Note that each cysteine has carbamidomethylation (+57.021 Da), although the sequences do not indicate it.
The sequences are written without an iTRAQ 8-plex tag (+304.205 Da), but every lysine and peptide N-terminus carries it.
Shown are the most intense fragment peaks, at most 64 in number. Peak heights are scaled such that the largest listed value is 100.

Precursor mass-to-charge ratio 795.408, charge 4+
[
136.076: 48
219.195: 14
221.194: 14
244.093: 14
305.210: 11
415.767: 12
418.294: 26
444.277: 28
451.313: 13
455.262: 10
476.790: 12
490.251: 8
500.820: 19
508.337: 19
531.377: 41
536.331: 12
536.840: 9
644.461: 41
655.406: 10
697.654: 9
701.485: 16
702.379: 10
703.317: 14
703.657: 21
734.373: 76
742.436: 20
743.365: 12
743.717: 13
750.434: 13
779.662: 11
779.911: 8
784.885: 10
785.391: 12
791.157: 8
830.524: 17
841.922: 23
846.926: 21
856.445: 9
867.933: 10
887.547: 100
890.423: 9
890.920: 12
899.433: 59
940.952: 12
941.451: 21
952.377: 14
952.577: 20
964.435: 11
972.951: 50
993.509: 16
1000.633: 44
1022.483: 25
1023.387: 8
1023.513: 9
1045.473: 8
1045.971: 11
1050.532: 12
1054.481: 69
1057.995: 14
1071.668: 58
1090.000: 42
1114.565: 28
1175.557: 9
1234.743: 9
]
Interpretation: ILIGEGLAYM[Oxidation]DNTPQEEM[Oxidation]KTER 0.99
Mods: oxidation on M10 and oxidation on M18
Chemical formula: C122[13C]14H224N34[15N]2O46S2
Theoretical neutral mass: 3177.6147 Da
Explained intensity: 68%
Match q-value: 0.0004
Protein's organism: Phaeodactylum tricornutum
Order not shown by the fragments: N12-T13, P14-R22
Matched peaks: 887.547 b(6), 734.373 y(9)^2, 1054.481 y(14)^2, 899.433 y(12)^2, 1071.668 b(8), 972.951 y(13)^2, 136.076 imm Y, 1000.633 b(7), 1090.000 y(15)^2, 644.461 b(3), 531.377 b(2), 418.294 b(1), 1022.483 y(14)-CH4SO^2, 841.922 y(11)^2, 703.657 y(14)^3 M+1, 941.451 y(13)-CH4SO^2 M+1, 830.524 b(5), 701.485 b(4), 1057.995 y(15)-CH4SO^2, 703.317 y(14)^3, 244.093 internal-GEG, 890.920 y(12)-NH3^2, 940.952 y(13)-CH4SO^2, 305.210 intact tag, 1045.971 y(14)-NH3^2, 964.435 y(13)-NH3^2, 702.379 y(9)-CH4SO^2, 890.423 y(12)-H2O^2, 1234.743 b(9), 1045.473 y(14)-H2O^2, 791.157 precursor-NH3^4

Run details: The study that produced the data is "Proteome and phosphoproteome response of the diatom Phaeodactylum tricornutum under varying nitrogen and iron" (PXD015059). Source species: Phaeodactylum tricornutum. The diatom Phaeodactylum tricornutum was grown under varying iron levels over a diel cycle, or under short-term nitrogen changes with different nitrogen sources. The proteome and phosphoproteome were profiled with iTRAQ labelling to find phosphorylation changes tied to nutrient status. Proteolysis: trypsin. The mass spectrometer used for acquisition was LTQ Orbitrap Velos.